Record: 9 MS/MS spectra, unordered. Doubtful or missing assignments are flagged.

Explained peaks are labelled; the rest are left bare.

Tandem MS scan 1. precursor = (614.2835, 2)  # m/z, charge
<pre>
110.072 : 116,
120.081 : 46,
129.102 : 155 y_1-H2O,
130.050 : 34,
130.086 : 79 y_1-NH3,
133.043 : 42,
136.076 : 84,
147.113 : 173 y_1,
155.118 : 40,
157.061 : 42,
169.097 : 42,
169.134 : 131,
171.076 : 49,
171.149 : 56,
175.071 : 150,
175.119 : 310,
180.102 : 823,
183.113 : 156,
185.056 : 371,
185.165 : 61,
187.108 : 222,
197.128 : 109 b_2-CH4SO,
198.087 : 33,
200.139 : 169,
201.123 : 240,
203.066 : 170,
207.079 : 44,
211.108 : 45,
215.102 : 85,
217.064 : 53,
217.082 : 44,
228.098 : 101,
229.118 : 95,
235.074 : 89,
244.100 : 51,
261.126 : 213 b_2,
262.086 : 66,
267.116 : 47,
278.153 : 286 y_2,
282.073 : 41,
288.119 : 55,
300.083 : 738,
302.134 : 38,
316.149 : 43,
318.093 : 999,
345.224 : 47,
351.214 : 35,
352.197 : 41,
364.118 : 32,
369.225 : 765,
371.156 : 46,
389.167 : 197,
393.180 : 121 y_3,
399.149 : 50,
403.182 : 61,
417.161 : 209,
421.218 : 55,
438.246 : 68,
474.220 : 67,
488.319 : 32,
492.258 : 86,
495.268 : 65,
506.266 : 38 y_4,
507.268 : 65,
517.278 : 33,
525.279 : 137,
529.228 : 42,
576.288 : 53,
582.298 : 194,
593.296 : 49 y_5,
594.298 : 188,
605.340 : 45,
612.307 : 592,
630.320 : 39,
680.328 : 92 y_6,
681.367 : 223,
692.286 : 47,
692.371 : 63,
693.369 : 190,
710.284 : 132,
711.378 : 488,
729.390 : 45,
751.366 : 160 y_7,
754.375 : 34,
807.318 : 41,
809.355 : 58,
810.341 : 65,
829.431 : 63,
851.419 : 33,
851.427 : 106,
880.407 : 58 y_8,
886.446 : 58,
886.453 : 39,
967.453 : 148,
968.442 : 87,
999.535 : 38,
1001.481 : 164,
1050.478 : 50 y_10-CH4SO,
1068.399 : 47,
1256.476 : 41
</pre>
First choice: IM(ox)SEASSLDMK
Confidence in the match: highly likely
Elemental formula: C49H86N12O20S2

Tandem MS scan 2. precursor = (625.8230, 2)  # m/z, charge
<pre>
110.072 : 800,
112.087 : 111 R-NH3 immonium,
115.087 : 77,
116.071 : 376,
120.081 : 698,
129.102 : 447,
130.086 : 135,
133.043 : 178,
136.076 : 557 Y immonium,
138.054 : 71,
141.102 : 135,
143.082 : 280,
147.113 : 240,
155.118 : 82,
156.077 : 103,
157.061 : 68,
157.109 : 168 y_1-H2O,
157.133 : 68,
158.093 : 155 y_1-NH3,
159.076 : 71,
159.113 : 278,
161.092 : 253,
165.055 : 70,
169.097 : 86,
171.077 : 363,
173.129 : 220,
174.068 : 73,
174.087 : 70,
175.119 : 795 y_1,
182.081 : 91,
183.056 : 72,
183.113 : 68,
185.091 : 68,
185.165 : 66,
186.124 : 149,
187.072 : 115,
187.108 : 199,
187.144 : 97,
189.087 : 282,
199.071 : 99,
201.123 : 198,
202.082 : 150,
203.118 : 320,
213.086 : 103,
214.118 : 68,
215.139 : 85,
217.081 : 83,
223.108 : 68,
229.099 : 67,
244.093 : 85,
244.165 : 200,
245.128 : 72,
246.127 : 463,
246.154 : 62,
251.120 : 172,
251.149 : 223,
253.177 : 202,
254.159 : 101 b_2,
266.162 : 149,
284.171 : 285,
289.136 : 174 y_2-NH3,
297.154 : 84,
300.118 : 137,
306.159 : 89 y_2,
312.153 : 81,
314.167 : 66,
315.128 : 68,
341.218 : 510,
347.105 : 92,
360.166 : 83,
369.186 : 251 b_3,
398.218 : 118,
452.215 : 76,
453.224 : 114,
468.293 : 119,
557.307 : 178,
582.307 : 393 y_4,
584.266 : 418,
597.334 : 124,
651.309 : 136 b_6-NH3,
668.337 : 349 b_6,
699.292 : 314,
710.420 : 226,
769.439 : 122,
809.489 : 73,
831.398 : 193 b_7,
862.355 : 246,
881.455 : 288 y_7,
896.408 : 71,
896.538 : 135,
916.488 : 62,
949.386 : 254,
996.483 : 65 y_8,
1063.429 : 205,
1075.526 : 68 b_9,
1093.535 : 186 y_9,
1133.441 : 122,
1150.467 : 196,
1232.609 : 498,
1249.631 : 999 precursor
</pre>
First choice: RPDLADYIMR via the M+1 peak
Confidence in the match: almost certain
Elemental formula: C54H88N16O16S

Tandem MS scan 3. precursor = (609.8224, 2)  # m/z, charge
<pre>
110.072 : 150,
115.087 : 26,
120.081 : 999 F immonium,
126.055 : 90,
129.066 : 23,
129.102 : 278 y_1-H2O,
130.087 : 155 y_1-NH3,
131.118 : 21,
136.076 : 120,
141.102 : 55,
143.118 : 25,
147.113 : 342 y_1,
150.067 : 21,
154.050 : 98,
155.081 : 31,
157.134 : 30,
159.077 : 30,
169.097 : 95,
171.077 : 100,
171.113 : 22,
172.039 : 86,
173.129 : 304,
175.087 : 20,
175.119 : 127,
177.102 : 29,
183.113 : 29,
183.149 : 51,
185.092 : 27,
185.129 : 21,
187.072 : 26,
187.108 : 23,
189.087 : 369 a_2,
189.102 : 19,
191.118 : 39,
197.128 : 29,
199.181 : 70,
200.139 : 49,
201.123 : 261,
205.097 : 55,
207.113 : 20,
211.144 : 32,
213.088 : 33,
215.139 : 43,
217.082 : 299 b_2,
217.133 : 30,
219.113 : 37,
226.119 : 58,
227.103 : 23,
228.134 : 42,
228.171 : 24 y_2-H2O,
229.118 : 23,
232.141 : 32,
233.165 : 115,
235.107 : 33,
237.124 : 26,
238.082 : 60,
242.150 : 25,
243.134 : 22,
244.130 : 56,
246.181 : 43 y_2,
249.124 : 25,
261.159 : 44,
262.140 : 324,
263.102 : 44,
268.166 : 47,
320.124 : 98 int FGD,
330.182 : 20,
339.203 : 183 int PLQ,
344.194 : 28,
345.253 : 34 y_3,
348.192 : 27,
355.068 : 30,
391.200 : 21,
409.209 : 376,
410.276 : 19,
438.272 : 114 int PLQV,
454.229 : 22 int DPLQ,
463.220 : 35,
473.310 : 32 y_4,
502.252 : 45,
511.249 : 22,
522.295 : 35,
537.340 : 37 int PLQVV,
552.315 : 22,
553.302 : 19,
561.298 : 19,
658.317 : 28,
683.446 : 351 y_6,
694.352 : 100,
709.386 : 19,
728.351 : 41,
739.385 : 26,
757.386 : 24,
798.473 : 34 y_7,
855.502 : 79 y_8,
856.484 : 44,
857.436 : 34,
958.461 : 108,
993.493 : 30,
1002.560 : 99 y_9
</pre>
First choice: SEFGDPLQVVK
Confidence in the match: almost certain
Elemental formula: C55H87N13O18

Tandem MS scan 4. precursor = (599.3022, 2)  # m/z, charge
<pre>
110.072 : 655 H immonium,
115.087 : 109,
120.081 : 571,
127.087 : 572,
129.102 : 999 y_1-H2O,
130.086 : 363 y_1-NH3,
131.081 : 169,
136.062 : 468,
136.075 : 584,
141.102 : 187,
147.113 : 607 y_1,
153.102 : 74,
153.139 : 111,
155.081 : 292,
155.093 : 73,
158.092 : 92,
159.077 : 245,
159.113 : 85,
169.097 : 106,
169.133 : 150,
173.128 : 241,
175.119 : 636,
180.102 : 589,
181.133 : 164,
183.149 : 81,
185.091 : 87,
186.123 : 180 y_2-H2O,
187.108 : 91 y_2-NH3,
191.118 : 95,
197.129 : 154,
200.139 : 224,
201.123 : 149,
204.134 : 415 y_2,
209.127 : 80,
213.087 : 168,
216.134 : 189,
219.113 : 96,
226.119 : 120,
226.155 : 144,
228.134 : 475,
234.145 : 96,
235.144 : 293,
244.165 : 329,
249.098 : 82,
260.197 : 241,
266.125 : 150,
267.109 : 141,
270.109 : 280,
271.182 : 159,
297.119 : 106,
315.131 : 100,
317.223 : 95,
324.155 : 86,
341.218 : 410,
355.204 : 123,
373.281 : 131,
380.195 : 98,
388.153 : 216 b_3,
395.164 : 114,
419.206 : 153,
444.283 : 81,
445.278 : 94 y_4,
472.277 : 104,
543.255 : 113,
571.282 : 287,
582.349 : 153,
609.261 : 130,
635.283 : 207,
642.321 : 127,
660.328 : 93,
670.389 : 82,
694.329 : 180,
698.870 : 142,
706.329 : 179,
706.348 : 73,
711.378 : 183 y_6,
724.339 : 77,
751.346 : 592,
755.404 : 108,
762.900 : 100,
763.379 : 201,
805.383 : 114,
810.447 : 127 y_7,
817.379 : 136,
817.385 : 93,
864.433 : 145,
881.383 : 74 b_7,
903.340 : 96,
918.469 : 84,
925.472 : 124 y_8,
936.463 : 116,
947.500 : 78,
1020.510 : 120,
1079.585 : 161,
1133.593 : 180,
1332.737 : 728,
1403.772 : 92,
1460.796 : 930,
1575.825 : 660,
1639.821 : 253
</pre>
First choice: (fo)-LMDVEHQIGK
Confidence in the match: about even

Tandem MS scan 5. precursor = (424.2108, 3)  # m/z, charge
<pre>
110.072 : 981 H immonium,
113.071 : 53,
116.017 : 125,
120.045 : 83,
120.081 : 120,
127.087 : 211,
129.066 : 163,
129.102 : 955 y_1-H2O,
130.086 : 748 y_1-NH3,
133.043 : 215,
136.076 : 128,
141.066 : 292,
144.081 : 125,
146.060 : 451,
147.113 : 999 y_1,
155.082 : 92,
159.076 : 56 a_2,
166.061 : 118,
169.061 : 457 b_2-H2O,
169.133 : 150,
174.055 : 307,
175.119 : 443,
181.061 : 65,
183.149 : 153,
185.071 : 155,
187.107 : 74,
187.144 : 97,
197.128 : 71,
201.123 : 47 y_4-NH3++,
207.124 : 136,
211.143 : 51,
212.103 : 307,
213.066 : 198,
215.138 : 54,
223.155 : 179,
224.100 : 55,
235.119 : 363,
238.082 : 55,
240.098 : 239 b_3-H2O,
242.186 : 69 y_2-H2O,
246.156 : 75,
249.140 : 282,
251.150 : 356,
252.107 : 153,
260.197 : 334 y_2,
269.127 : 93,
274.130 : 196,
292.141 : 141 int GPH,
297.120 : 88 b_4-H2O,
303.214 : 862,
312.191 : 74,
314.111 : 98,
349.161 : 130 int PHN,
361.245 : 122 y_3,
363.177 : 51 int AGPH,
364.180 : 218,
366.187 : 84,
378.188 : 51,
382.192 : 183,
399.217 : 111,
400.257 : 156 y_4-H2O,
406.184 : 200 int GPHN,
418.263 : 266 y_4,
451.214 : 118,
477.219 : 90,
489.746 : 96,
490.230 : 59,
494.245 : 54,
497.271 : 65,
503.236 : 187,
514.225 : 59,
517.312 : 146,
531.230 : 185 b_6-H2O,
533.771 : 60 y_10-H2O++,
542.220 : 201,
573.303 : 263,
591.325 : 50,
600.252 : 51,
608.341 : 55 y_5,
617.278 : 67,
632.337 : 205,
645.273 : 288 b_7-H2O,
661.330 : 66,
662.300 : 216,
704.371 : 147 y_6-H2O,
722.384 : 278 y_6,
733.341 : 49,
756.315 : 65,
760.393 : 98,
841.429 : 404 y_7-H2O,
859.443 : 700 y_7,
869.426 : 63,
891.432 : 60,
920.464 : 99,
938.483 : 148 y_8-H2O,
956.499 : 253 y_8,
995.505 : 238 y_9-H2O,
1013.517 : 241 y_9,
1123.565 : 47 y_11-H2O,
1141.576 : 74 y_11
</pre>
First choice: EGAGPHNW(kyn)GTLK
Confidence in the match: highly likely
Elemental formula: C55H83N17O18

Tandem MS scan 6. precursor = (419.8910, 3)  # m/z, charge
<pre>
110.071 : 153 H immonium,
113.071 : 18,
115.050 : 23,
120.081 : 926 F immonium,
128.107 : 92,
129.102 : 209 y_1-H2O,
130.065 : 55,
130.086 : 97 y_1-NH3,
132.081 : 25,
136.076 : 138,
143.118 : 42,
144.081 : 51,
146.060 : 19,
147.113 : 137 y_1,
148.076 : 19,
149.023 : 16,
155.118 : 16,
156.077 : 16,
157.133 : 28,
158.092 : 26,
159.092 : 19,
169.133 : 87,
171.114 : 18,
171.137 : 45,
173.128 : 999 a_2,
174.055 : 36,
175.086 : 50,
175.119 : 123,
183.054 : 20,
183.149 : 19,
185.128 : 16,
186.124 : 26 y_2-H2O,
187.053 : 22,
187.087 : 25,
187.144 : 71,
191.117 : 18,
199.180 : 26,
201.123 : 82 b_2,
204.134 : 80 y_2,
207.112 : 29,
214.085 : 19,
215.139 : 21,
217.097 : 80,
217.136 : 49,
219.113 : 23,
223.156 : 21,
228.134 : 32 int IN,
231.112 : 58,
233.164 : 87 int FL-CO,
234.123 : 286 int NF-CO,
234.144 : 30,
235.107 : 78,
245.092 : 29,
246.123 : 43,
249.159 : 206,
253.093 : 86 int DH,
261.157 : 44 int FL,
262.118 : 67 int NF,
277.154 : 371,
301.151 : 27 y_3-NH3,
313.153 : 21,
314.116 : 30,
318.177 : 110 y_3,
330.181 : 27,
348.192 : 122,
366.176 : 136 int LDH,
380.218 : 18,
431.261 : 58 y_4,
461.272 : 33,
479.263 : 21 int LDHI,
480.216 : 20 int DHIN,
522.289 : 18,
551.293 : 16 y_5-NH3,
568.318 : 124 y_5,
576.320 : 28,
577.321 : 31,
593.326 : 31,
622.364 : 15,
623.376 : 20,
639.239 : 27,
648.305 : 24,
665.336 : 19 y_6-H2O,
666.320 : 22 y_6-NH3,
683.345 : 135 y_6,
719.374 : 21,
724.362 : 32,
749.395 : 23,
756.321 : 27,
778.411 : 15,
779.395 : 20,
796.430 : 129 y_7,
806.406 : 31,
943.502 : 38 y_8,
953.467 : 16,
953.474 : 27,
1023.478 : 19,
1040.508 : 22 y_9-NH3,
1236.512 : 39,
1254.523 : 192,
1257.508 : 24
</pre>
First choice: SINFLDHINGK
Confidence in the match: almost certain
Elemental formula: C56H88N16O17

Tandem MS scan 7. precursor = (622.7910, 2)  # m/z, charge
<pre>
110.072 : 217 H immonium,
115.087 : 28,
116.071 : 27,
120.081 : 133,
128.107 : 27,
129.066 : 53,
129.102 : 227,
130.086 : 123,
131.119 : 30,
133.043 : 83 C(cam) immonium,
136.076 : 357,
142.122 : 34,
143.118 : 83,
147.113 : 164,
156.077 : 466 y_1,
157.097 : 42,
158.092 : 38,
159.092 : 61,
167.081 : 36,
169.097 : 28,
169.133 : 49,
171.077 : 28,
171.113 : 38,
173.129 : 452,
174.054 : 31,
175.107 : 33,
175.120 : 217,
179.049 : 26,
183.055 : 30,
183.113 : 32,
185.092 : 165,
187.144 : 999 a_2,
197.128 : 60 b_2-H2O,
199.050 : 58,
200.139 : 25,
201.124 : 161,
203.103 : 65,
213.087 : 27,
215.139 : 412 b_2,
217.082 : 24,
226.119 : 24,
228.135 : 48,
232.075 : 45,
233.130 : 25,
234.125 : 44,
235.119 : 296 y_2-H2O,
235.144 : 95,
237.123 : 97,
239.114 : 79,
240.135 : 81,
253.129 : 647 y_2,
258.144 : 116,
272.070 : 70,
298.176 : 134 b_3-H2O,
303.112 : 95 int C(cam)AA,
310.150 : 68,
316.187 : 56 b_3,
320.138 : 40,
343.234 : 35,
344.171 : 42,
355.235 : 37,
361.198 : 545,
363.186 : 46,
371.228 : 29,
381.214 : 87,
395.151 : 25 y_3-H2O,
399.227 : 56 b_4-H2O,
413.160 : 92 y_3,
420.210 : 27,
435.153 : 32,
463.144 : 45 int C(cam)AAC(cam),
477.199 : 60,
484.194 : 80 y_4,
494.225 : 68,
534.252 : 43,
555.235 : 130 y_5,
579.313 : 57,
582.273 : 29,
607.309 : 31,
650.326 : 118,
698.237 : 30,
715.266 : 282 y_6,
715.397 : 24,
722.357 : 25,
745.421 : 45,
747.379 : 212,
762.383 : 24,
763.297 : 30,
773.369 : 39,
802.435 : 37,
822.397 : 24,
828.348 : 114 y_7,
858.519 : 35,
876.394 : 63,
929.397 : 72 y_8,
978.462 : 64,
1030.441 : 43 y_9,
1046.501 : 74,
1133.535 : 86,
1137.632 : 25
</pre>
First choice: TLTTLC(cam)AAC(cam)PH
Confidence in the match: almost certain
Elemental formula: C51H85N15O17S2

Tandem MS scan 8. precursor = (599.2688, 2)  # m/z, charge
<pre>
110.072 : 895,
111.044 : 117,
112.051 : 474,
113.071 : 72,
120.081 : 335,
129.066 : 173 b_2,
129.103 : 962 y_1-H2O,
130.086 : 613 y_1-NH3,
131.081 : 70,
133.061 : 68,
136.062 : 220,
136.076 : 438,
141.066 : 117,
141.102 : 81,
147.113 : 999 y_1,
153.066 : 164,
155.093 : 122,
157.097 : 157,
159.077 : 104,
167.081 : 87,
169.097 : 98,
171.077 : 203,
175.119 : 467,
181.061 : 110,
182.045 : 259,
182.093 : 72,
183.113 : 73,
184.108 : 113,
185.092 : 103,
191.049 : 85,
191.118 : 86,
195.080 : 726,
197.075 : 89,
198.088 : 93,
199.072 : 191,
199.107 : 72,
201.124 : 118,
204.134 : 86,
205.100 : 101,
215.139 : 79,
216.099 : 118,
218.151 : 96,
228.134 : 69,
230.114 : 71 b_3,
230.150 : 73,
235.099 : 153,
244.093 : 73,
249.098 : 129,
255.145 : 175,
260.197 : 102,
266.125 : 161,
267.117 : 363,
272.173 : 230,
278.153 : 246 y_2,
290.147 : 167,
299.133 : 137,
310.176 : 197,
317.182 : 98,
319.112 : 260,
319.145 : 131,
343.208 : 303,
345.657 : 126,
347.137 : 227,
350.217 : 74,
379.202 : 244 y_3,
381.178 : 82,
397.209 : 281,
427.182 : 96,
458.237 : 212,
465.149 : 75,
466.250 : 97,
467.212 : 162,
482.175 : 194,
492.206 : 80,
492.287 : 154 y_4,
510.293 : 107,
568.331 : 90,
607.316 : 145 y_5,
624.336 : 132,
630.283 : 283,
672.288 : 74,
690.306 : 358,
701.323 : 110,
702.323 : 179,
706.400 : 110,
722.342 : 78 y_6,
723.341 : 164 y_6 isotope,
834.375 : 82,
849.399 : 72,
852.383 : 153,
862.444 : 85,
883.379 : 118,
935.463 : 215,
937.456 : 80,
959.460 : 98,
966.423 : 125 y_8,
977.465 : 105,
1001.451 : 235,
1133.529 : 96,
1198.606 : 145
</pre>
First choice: AGTN(deam)EDDLTMK via the M+2 peak
Confidence in the match: more likely than not
Competing matches: AGTNEDDLTMK via the M+3 peak (less likely)

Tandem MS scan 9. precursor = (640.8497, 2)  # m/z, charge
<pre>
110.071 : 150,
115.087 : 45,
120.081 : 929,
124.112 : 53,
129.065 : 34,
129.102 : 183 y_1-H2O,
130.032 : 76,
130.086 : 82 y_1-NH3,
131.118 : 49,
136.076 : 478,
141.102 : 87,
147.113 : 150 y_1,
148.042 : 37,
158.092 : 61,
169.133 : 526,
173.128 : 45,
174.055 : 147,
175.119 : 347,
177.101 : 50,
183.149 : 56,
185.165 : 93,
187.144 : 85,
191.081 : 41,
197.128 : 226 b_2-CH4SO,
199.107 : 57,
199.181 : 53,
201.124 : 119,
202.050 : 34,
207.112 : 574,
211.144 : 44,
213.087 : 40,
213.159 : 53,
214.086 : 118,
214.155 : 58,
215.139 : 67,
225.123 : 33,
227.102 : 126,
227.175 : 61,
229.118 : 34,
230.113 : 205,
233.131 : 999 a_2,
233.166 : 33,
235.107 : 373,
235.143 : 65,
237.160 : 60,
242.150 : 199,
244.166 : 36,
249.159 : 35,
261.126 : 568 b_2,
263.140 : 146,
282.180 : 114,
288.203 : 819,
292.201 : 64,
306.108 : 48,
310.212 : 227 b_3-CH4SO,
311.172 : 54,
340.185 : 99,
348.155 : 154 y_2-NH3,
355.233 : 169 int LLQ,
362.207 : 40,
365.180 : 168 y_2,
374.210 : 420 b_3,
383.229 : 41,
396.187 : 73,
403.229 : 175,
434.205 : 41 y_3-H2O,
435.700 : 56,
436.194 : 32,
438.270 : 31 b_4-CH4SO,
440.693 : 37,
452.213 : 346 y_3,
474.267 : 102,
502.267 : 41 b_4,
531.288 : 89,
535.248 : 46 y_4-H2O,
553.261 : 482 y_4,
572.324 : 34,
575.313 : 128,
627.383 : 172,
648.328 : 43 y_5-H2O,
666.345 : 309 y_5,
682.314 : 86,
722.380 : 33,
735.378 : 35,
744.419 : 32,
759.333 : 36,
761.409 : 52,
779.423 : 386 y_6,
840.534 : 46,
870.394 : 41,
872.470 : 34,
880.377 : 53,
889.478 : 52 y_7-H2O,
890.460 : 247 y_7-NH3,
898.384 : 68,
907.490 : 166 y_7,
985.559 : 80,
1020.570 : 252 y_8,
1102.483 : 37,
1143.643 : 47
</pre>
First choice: M(ox)LLQLLTSW(diox)K
Confidence in the match: highly likely
Elemental formula: C58H97N13O17S

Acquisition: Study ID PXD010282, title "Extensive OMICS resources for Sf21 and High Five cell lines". Species in the dataset: Spodoptera frugiperda and Trichoplusia ni. The digestion used trypsin. Note that fragments of known charge are reported as if singly charged.